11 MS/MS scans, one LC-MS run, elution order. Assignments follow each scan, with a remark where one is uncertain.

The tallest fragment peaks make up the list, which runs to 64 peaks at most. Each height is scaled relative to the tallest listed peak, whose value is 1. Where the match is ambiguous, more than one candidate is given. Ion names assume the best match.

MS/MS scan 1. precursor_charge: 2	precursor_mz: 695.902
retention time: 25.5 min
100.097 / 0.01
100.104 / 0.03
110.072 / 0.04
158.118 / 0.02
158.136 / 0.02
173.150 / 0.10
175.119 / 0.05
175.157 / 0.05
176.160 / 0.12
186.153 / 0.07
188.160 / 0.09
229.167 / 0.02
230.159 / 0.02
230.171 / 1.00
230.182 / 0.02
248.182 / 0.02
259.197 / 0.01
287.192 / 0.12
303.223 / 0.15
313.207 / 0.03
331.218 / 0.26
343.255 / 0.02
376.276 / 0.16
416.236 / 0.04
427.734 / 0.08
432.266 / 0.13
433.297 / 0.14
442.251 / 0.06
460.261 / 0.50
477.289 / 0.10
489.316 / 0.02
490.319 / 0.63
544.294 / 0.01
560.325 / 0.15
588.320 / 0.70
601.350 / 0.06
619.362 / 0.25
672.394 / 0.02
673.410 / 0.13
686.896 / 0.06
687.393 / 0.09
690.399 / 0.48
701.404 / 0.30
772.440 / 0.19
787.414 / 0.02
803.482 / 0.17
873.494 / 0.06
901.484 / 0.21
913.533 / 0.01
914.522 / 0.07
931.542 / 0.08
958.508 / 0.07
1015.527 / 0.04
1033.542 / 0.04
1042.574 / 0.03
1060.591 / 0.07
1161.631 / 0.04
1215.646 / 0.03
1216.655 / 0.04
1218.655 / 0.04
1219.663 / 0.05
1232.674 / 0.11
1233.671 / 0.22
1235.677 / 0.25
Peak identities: 376.276 = y1 +K[+229.1629], 433.297 = y2 +G, 490.319 = y3 +G, 619.362 = y4 +E, 690.399 = y5 +A, 803.482 = y6 +I, 931.542 = y7 +Q, 1060.591 = y8 +E, 331.218 = b1 +[+229.1629]-T, 460.261 = b2 +E, 588.320 = b3 +Q, 701.404 = b4 +I, 772.440 = b5 +A, 901.484 = b6 +E, 958.508 = b7 +G, 1015.527 = b8 +G, 601.350 = y4-H2O, 672.394 = y5-H2O, 913.533 = y7-H2O, 914.522 = y7-NH3, 1042.574 = y8-H2O, 442.251 = b2-H2O, 303.223 = a1, 432.266 = a2, 560.325 = a3, 673.410 = a4, 873.494 = a6, 686.896 = precursor-H2O(2+), 687.393 = precursor-NH3(2+), 230.171 = whole tag
Suggested sequence: [+229.1629]-TEQIAEGGK[+229.1629]
Assignment confidence: almost certain, 99%
PTMs: a TMT 6/10/11-plex tag on the N-terminus and a TMT 6/10/11-plex tag on K9
Elemental formula: C54[13C]8H105N13[15N]2O20
Share of listed intensity explained: 76%

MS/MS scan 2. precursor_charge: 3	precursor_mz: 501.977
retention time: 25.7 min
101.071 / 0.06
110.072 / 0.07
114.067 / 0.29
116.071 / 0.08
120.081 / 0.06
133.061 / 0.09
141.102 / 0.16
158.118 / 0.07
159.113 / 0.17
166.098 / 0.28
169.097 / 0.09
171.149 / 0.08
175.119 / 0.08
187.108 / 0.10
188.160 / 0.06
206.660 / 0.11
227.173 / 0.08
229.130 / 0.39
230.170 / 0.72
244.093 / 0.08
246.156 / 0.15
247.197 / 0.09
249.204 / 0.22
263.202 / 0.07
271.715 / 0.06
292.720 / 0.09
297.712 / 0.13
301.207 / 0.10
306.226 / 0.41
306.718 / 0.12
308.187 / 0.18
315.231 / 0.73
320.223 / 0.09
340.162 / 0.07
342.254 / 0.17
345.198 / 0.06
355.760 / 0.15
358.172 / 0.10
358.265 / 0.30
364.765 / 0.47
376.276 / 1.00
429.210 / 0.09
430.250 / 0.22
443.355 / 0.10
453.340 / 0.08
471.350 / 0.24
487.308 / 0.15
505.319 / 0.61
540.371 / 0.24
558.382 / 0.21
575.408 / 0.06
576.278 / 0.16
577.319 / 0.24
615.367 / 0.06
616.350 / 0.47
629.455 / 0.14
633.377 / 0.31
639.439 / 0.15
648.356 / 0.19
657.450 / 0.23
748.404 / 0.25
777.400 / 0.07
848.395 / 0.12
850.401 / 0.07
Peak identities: 376.276 = y1 +K[+229.1629], 505.319 = y2 +E, 633.377 = y3 +Q, 748.404 = y4 +D, 345.198 = y7(3+) +SVV, 471.350 = b2 +K[+229.1629]L, 558.382 = b3 +S, 657.450 = b4 +V, 358.265 = y1-H2O, 487.308 = y2-H2O, 615.367 = y3-H2O, 616.350 = y3-NH3, 308.187 = y3-H2O(2+), 453.340 = b2-H2O, 227.173 = b2-H2O(2+), 540.371 = b3-H2O, 639.439 = b4-H2O, 320.223 = b4-H2O(2+), 443.355 = a2, 629.455 = a4, 101.071 = Imm-Q, 230.170 = whole tag
Suggested sequence: K[+229.1629]LSVVDQEK[+229.1629]
Assignment confidence: more likely than not, 70%
Runners-up: [+229.1629]-KLSVVDQEK[+229.1629] (less likely, 30%)
Same sequence; the site is what is uncertain.
Taxon: Mus musculus

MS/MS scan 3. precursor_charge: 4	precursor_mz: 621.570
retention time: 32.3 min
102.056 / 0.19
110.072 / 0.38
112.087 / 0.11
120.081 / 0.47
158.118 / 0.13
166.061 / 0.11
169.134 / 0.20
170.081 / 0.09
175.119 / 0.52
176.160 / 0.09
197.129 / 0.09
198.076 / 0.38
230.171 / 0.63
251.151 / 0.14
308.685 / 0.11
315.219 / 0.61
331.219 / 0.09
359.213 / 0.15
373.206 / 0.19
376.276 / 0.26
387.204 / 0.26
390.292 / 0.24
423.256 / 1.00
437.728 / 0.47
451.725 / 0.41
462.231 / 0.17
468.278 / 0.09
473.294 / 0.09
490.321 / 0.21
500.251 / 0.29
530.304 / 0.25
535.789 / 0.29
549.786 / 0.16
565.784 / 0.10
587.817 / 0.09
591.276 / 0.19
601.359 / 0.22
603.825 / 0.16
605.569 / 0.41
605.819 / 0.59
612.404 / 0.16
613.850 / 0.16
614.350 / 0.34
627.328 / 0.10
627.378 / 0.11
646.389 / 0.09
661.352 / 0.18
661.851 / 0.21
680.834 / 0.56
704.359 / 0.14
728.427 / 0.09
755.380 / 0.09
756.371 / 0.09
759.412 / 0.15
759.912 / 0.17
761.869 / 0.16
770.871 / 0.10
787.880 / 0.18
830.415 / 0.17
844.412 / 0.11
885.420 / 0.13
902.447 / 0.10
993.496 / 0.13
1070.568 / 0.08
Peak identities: 376.276 = y1 +K[+229.1629], 359.213 = b1 +[+229.1629]-E, 387.204 = b4(2+) +REE, 902.447 = b5 +E, 451.725 = b5(2+), 500.251 = b6(2+) +P, 549.786 = b7(2+) +V, 680.834 = b9(2+) +FD, 787.880 = b11(2+) +VD, 627.328 = b3-NH3, 756.371 = b4-NH3, 885.420 = b5-NH3, 331.219 = a1, 605.569 = precursor-CH4SO(4+), 102.056 = Imm-E, 112.087 = Imm-R-NH3, 120.081 = Imm-F, 230.171 = whole tag, 605.819 = precursor-CH4SO(4+) iso1
Suggested sequence: [+229.1629]-EREEEPVFDVDSE[+14.0157]M[+15.9949]RK[+229.1629]
Assignment confidence: more likely than not, 75%
Runners-up: [+229.1629]-EREEEPVFDVDSEM[+15.9949]R[+14.0157]K[+229.1629] (less likely, 10%); anything else (less likely, 15%)
Same sequence; the site is what is uncertain.
Taxon: Mus musculus

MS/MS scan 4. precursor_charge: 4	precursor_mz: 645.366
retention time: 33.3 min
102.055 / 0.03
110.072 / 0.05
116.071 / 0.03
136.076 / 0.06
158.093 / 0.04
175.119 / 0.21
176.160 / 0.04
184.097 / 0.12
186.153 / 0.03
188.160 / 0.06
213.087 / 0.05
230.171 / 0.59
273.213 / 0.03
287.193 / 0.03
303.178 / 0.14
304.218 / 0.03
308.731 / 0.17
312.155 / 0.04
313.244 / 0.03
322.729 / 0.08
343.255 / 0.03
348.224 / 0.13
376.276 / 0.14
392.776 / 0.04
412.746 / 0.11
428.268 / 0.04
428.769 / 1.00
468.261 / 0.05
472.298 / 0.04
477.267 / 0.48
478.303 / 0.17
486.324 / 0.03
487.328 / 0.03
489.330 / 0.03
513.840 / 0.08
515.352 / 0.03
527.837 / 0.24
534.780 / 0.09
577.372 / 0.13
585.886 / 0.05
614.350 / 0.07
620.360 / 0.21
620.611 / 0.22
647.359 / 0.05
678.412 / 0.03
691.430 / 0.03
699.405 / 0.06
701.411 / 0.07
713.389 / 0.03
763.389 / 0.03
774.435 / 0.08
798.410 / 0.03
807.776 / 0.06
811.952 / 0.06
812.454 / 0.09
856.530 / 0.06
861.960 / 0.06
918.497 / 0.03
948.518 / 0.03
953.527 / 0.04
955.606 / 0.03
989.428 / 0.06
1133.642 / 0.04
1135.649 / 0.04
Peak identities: 175.119 = y1 +R, 348.224 = y3(2+) +YK[+229.1629], 412.746 = y4(2+) +E, 953.527 = y5 +E, 477.267 = y5(2+), 534.780 = y6(2+) +D, 861.960 = y11(2+), 287.193 = b1 +[+229.1629]-G, 322.729 = b2(2+) +K[+229.1629], 856.530 = b4 +PD, 428.769 = b4(2+), 955.606 = b5 +V, 478.303 = b5(2+), 527.837 = b6(2+) +V, 577.372 = b7(2+) +V, 691.430 = b8(2+) +K[+100.0160], 158.093 = y1-NH3, 515.352 = y2-NH3, 678.412 = y3-NH3, 468.261 = y5-H2O(2+), 213.087 = int. PD, 312.155 = int. PDV, 102.055 = Imm-E, 136.076 = Imm-Y, 230.171 = whole tag
Suggested sequence: [+229.1629]-GK[+229.1629]PDVVVK[+100.0160]EDEEYK[+229.1629]R
Assignment confidence: highly likely, 90%
PTMs: a TMT 6/10/11-plex tag on the N-terminus, a TMT 6/10/11-plex tag on K2, succinylation on K8 and a TMT 6/10/11-plex tag on K14
Elemental formula: C106[13C]12H191N24[15N]3O36
Share of listed intensity explained: 60%
Taxon: Mus musculus

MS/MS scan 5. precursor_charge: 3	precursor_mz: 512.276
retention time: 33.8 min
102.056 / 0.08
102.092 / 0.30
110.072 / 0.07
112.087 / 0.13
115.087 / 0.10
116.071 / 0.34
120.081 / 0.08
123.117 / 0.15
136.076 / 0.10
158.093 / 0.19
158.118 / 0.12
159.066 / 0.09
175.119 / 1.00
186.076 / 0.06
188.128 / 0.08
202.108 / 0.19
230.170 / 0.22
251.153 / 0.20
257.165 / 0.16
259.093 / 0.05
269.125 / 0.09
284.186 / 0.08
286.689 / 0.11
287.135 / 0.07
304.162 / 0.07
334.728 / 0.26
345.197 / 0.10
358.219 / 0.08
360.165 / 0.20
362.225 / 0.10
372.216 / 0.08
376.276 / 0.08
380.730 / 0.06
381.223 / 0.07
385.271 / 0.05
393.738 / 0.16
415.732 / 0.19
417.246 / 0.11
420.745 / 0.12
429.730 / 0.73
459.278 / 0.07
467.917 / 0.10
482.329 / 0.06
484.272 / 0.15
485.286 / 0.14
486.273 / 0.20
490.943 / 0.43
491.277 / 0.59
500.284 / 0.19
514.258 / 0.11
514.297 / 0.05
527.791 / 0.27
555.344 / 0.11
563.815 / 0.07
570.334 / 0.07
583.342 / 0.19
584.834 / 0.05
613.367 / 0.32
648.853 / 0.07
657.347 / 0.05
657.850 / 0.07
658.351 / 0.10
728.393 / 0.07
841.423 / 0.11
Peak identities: 175.119 = y1 +R, 304.162 = y2 +E, 417.246 = y3 +L, 345.197 = b1 +[+229.1629]-D, 251.153 = b2(2+) +R, 372.216 = b4(2+) +VE[+14.0157], 429.730 = b5(2+) +D, 486.273 = b6(2+) +L, 158.093 = y1-NH3, 287.135 = y2-NH3, 500.284 = y4-CH4SO, 613.367 = y5-CH4SO, 728.393 = y6-CH4SO, 484.272 = b2-NH3, 583.342 = b3-NH3, 841.423 = b5-NH3, 490.943 = precursor-CH4SO(3+), 102.056 = Imm-E, 112.087 = Imm-R-NH3, 230.170 = whole tag, 491.277 = precursor-CH4SO(3+) iso1
Suggested sequence: [+229.1629]-DRVE[+14.0157]DLM[+15.9949]LER
Assignment confidence: highly likely, 85%
Runners-up: anything else (less likely, 15%)
PTMs: a TMT 6/10/11-plex tag on the N-terminus, methylation on E4 and oxidation on M7
Elemental formula: C61[13C]4H112N17[15N]O22S
Share of listed intensity explained: 52%
Taxon: Mus musculus

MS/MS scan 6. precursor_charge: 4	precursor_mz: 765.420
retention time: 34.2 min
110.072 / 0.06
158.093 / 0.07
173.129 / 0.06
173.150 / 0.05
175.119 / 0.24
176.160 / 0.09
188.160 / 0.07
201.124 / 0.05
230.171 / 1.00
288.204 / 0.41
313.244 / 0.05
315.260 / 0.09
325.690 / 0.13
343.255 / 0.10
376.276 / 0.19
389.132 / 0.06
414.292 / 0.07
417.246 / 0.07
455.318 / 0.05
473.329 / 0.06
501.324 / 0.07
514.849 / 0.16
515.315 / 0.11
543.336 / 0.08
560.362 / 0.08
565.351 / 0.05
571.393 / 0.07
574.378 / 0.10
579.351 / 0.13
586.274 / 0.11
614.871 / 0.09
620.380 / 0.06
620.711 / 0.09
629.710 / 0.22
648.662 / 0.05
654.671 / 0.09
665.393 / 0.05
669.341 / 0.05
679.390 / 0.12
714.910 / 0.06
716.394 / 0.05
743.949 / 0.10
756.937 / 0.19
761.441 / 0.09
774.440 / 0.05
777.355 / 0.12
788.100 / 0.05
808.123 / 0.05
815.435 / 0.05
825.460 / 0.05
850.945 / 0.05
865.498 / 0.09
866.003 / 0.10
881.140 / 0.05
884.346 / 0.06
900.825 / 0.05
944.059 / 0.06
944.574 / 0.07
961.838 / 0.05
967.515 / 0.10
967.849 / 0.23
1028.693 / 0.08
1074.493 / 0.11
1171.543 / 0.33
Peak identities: 175.119 = y1 +R, 288.204 = y2 +L, 417.246 = y3 +E, 777.355 = y6 +AC[+57.0215]E, 1074.493 = y9 +PAE, 1171.543 = y10 +P, 586.274 = y10(2+), 815.435 = y12(2+) +TK[+229.1629], 850.945 = y13(2+) +A, 343.255 = b1 +[+229.1629]-L, 414.292 = b2 +A, 543.336 = b3 +E, 579.351 = b6(2+) +K[+229.1629]EQ, 614.871 = b7(2+) +A, 679.390 = b8(2+) +E, 714.910 = b9(2+) +A, 944.059 = b11(2+) +TK[+229.1629], 629.710 = b11(3+), 881.140 = b18(3+), 158.093 = y1-NH3, 315.260 = a1, 230.171 = whole tag
Suggested sequence: [+229.1629]-LAEK[+229.1629]EQAEATK[+229.1629]PPAEAC[+57.0215]EELR via the M+1 peak
Assignment confidence: almost certain, 99%
PTMs: a TMT 6/10/11-plex tag on the N-terminus, a TMT 6/10/11-plex tag on K4, a TMT 6/10/11-plex tag on K11 and carbamidomethylation on C17
Elemental formula: C123[13C]12H224N31[15N]3O43S
Share of listed intensity explained: 52%
Taxon: Mus musculus

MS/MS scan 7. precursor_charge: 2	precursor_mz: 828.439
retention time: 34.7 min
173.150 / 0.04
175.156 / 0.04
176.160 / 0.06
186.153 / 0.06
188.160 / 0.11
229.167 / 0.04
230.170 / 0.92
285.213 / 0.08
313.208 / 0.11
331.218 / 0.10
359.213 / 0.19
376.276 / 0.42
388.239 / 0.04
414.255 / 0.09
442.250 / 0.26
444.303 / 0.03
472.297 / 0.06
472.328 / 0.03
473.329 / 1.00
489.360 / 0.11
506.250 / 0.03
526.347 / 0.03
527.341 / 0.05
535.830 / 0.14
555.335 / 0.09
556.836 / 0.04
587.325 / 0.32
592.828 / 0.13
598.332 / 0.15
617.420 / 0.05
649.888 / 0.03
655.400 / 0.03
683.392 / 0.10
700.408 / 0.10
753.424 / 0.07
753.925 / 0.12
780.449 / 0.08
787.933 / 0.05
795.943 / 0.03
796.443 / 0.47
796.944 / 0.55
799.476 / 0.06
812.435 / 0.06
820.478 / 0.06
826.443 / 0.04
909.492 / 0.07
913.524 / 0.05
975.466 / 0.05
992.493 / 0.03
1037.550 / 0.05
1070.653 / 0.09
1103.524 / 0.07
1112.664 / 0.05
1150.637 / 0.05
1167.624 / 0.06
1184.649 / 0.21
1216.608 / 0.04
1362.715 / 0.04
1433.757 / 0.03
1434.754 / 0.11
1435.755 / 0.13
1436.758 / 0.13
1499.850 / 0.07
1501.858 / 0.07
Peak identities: 376.276 = y1 +K[+229.1629], 489.360 = y2 +L, 617.420 = y3 +Q, 780.449 = y4 +M[+31.9898], 909.492 = y5 +E, 1037.550 = y6 +Q, 1150.637 = y7 +L, 506.250 = b2 +[+229.1629]-M[+15.9949]E, 442.250 = b2-CH4SO, 555.335 = b3-CH4SO, 683.392 = b4-CH4SO, 812.435 = b5-CH4SO, 975.466 = b6-CH4SO, 1103.524 = b7-CH4SO, 1216.608 = b8-CH4SO, 796.443 = precursor-CH4SO(2+), 230.170 = whole tag, 796.944 = precursor-CH4SO(2+) iso1
Suggested sequence: [+229.1629]-M[+15.9949]ELQEM[+31.9898]QLK[+229.1629]
Assignment confidence: about even, 40%
Runners-up: anything else (about even, 60%)

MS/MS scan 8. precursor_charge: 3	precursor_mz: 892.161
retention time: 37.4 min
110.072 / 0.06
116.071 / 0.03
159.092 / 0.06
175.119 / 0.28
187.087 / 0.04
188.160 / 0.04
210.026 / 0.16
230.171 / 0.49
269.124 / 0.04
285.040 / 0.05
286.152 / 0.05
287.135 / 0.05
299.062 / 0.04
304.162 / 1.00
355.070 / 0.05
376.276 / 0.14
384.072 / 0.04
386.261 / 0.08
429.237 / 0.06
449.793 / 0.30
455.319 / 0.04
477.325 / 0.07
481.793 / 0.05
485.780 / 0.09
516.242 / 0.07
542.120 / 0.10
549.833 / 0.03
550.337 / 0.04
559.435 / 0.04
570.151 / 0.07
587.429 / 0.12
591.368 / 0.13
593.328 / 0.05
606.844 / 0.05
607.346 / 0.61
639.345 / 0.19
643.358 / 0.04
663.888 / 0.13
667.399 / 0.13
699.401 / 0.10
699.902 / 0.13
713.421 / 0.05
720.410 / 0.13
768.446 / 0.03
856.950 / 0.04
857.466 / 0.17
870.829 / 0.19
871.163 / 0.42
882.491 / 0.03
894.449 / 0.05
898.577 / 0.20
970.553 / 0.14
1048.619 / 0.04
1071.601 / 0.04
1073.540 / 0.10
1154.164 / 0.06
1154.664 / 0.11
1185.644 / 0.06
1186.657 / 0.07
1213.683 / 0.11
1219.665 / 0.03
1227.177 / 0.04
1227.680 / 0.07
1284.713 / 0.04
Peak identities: 175.119 = y1 +R, 304.162 = y2 +E, 516.242 = y4 +PD, 970.553 = y6 +PK[+229.1629], 485.780 = y6(2+), 1071.601 = y7 +T, 1185.644 = y8 +N, 593.328 = y8(2+), 1284.713 = y9 +V, 699.401 = y10(2+) +I, 856.950 = y13(2+) +AED, 587.429 = b1 +[+229.1629]-K[+229.1629], 481.793 = b4(2+) +M[+15.9949]LD, 639.345 = b7(2+) +AED, 286.152 = y2-H2O, 287.135 = y2-NH3, 898.577 = b4-CH4SO, 1213.683 = b7-CH4SO, 559.435 = a1, 870.829 = precursor-CH4SO(3+), 667.399 = int. PK[+229.1629]PD, 230.171 = whole tag, 699.902 = y10(2+) iso1, 871.163 = precursor-CH4SO(3+) iso1, 1186.657 = y8 iso1
Suggested sequence: [+229.1629]-K[+229.1629]M[+15.9949]LDAEDIVNTPK[+229.1629]PDER
Assignment confidence: almost certain, 99%
PTMs: a TMT 6/10/11-plex tag on the N-terminus, a TMT 6/10/11-plex tag on K1, oxidation on M2 and a TMT 6/10/11-plex tag on K13
Elemental formula: C107[13C]12H199N26[15N]3O37S
Share of listed intensity explained: 55%
Taxon: Mus musculus

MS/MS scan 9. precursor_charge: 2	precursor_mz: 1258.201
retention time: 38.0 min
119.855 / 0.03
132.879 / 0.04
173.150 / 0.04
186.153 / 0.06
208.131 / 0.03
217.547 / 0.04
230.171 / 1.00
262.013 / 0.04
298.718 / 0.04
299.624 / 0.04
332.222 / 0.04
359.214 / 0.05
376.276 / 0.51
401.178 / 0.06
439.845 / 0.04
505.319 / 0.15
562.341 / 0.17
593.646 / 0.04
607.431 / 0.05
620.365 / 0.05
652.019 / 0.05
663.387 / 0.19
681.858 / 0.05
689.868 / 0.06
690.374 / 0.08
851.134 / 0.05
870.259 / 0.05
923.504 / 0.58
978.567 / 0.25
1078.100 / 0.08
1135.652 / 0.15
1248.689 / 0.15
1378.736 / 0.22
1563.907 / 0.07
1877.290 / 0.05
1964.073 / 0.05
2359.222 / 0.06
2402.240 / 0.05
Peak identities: 376.276 = y1 +K[+229.1629], 505.319 = y2 +E, 562.341 = y3 +G, 663.387 = y4 +T, 923.504 = y6 +PY, 1135.652 = y8 +LV, 690.374 = y10(2+) +ED, 1078.100 = y14(2+), 359.214 = b1 +[+229.1629]-E, 978.567 = b4 +FK[+229.1629]D, 1378.736 = b7 +RED, 689.868 = b7(2+), 681.858 = y10-NH3(2+), 1248.689 = precursor-NH3(2+), 401.178 = int. DRE, 620.365 = int. FK[+229.1629]D, 230.171 = whole tag
Suggested sequence: [+229.1629]-EFK[+229.1629]DREDLVPYTGEK[+229.1629] via the M+2 peak
Assignment confidence: almost certain, 99%
PTMs: a TMT 6/10/11-plex tag on the N-terminus, a TMT 6/10/11-plex tag on K3 and a TMT 6/10/11-plex tag on K15
Elemental formula: C105[13C]12H184N23[15N]3O34
Share of listed intensity explained: 80%
Taxon: Mus musculus

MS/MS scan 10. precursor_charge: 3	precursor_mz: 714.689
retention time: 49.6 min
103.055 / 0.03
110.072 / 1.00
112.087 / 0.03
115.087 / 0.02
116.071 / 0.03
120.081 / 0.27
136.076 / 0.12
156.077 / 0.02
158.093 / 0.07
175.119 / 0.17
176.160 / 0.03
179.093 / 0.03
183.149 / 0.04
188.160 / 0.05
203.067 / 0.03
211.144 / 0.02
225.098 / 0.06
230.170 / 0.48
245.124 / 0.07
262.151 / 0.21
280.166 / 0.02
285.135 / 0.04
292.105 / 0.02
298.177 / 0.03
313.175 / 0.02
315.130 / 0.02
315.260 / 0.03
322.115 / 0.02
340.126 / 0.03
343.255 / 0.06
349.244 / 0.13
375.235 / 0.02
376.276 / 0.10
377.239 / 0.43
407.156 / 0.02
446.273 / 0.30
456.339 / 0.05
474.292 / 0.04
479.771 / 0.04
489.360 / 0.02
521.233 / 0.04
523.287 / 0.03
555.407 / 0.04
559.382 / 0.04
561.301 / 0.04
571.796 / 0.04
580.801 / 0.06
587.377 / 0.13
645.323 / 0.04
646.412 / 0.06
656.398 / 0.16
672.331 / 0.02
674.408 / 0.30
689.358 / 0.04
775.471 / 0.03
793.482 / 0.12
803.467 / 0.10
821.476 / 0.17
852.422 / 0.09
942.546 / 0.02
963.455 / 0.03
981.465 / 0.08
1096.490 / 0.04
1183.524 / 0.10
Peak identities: 175.119 = y1 +R, 262.151 = y2 +S, 375.235 = y3 +L, 446.273 = y4 +A, 561.301 = y5 +D, 689.358 = y6 +Q, 852.422 = y7 +Y, 981.465 = y8 +E, 1096.490 = y9 +D, 1183.524 = y10 +S, 377.239 = b1 +[+229.1629]-F, 474.292 = b2 +P, 587.377 = b3 +L, 674.408 = b4 +S, 821.476 = b5 +F, 479.771 = b6(2+) +H, 523.287 = b7(2+) +S, 580.801 = b8(2+) +D, 645.323 = b9(2+) +E, 158.093 = y1-NH3, 245.124 = y2-NH3, 672.331 = y6-NH3, 963.455 = y8-H2O, 656.398 = b4-H2O, 803.467 = b5-H2O, 571.796 = b8-H2O(2+), 349.244 = a1, 559.382 = a3, 646.412 = a4, 793.482 = a5, 183.149 = int. PL-CO, 203.067 = int. SD, 211.144 = int. PL, 225.098 = int. HS, 280.166 = int. PLS-H2O, 285.135 = int. FH, 298.177 = int. PLS, 315.130 = int. QDA, 322.115 = int. HSD-H2O, 340.126 = int. HSD, 407.156 = int. YQD, 110.072 = Imm-H, 112.087 = Imm-R-NH3, 120.081 = Imm-F, 136.076 = Imm-Y, 230.170 = whole tag
Suggested sequence: [+229.1629]-FPLSFHSDEYQDALSR via the M+1 peak
Assignment confidence: almost certain, 99%
PTMs: a TMT 6/10/11-plex tag on the N-terminus
Elemental formula: C94[13C]4H142N23[15N]O30
Share of listed intensity explained: 89%
Taxon: Mus musculus

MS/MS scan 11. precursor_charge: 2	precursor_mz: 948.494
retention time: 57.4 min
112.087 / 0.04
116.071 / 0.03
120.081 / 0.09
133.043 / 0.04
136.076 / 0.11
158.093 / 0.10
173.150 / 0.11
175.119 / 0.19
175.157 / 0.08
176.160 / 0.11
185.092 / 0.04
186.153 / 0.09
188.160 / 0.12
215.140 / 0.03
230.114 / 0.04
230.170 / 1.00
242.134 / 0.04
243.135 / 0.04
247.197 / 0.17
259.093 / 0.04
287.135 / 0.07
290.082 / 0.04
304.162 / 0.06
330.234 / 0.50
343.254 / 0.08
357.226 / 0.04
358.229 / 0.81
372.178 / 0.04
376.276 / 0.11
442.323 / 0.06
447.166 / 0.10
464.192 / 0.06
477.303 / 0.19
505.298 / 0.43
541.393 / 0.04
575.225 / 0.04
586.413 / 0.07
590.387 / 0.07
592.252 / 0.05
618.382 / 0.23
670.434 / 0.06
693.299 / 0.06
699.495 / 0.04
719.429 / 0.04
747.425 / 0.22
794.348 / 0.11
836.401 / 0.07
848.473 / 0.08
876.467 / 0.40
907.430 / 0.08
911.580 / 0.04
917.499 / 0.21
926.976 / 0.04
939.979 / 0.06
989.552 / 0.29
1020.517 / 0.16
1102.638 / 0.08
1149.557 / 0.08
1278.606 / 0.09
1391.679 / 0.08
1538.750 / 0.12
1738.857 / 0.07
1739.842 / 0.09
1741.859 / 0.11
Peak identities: no ion series assigned
Suggested sequence: not identified

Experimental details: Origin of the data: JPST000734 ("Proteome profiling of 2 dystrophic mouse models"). The biological material was derived from Mus musculus. The peptides result from digestion with trypsin. Fragment spectra were generated by HCD and measured on Q Exactive.